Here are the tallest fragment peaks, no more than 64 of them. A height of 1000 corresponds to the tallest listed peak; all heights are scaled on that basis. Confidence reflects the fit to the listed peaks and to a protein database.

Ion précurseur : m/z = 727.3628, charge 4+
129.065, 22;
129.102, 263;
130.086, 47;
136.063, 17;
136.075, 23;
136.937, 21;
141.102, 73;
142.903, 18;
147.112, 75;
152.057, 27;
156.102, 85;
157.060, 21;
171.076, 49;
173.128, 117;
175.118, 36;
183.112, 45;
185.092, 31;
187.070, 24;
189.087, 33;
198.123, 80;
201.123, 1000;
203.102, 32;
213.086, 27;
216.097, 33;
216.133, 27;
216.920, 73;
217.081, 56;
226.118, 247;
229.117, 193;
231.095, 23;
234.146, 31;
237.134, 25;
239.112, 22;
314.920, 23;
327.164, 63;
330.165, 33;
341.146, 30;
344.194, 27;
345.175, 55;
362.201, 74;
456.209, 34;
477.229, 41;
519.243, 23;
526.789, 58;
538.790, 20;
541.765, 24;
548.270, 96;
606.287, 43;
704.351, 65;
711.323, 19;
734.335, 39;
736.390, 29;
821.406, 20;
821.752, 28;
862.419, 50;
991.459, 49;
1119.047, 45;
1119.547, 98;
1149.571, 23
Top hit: DITDPQTESSASGLKEKKESAGVADQSK
Match probability: 0.90
Elemental formula: C119H200N34O50
Calculated monoisotopic mass: 2905.4153 Da
Matched intensity: 76%
Bonds covered: 13 of 27
Source protein: Uncharacterized protein (ALT_7915, A0AAN5YU92)
Position in protein: 75-102
Order not fixed by the main ion series: D1-I2, P5-Q6, T7-K17, S20-A21, G22-V23
Fragment matches: y1 (147.112), y2 (234.146), y3 (362.201), y4 (477.229), y5 (548.270), y7 (704.351), y9 (862.419), y10 (991.459), y11 (1119.547), y22²⁺ (1119.047), y24³⁺ (821.406), b2 (229.117), b3 (330.165), y1-H2O (129.102), y1-NH3 (130.086), y2-H2O (216.133), y3-H2O (344.194), y3-NH3 (345.175), a2 (201.123), int(AG) (129.065), int(DP-CO) (185.092), int(AD) (187.070), int(TD-CO) (189.087), int(PQ-CO) (198.123), int(TE-CO) (203.102), int(DP) (213.086), int(QS) (216.097), int(TD) (217.081), int(PQ) (226.118), int(TE) (231.095), int(PQT) (327.164), int(DPQ) (341.146), int(PQTE) (456.209)

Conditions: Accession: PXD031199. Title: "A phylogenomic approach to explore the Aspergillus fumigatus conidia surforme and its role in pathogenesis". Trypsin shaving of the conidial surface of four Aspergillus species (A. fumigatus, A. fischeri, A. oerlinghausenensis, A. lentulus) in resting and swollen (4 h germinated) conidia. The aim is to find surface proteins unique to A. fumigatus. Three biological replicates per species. Sample details: material: conidial surface peptides (trypsin shaving); medium: potato dextrose agar. Proteins were proteolysed with trypsin. Recorded on Q Exactive HF.